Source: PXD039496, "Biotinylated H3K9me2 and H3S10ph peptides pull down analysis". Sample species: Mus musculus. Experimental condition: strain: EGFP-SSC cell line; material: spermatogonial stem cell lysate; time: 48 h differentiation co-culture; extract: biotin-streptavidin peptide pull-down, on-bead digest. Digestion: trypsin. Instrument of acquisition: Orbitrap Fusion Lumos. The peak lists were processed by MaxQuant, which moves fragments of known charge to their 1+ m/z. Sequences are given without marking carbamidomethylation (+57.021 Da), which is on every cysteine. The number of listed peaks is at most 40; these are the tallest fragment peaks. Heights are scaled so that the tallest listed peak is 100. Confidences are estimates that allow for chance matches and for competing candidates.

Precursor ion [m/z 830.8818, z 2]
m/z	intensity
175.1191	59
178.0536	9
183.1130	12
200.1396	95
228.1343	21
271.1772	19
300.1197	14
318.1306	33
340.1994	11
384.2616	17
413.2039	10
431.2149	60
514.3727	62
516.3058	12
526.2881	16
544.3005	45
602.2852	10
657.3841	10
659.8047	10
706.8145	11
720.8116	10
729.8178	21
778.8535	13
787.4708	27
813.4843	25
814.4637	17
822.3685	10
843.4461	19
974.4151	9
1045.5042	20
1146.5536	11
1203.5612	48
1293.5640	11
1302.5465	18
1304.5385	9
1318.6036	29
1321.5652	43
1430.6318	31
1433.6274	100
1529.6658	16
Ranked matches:
- NIDDGTSDRPYSHAL [firm]
Precursor error: +0.1 ppm | Share of listed intensity explained: 45% | Source protein: Large ribosomal subunit protein eL27 (Rpl27, P61358) | Precursor neutral mass: 1659.749 Da | Residues whose order the peaks leave open: N1-I2, S7-D8, P10-S12
Assignments: 200.14: a2+; 228.13: b2+; 340.20: y3+; 602.29: y11++; 659.80: y12++; 720.81: b13-H2O++; 729.82: b13++; 822.37: parent-NH3++; 843.45: y7+; 974.42: b9+; 1045.50: y9+; 1146.55: y10+; 1293.56: a12+; 1304.54: b12-NH3+; 1318.60: y12+; 1321.57: b12+; 1433.63: y13+; 1529.67: b14+